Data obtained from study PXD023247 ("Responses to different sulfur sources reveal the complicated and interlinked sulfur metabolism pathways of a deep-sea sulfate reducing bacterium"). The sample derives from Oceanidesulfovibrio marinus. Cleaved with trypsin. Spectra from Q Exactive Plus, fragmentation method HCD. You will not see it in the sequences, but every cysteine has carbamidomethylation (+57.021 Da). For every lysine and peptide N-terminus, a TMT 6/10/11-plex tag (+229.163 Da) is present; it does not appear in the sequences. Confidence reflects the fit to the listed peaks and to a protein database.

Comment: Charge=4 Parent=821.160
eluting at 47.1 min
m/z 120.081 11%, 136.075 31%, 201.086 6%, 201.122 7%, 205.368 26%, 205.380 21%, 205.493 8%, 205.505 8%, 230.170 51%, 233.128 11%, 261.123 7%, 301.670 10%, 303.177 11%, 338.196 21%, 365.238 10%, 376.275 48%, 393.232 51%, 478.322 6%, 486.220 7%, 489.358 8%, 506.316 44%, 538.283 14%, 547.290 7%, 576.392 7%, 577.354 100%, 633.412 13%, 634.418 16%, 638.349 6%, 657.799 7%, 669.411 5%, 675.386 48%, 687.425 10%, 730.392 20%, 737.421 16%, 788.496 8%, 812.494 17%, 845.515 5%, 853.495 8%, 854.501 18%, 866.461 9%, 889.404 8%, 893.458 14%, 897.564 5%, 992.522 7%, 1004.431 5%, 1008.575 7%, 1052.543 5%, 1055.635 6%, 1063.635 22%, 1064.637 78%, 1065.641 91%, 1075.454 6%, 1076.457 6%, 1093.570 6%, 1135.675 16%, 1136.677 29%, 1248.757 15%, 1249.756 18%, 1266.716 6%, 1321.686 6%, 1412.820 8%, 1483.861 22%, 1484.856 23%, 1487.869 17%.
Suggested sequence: NLSADYVTVEPTEASPYYTEFPSDK 90%
Mods: only the fixed ones | Elemental formula: C143[13C]8H223N29[15N]2O50 | Calculated mass: 3280.6069 Da | Matched intensity: 23% | Bond coverage: 8 of 24 | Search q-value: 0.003 | Protein: Type II secretion system protein (DQK91_00625, A0A6P1ZL00) | Residues: 120-144 | Taxon: Oceanidesulfovibrio marinus | Order not fixed by the main ion series: N1-D5, V9-E10, P11-Y18, T19-F21, P22-D24
Labelled peaks:
120.081: imm. F
136.075: imm. Y
230.170: intact tag
338.196: y4(2+)
376.275: y1
675.386: y4
730.392: b5
893.458: b6
992.522: b7
1052.543: y7
1093.570: b8
1321.686: b10
Apparently also in the isolation window: YLAPLGYGSIK (2+, m/z 820.50): y2 489.358, b2 506.316, y3 576.392, b3 577.354, y4 633.412, y6 853.495, y8 1063.635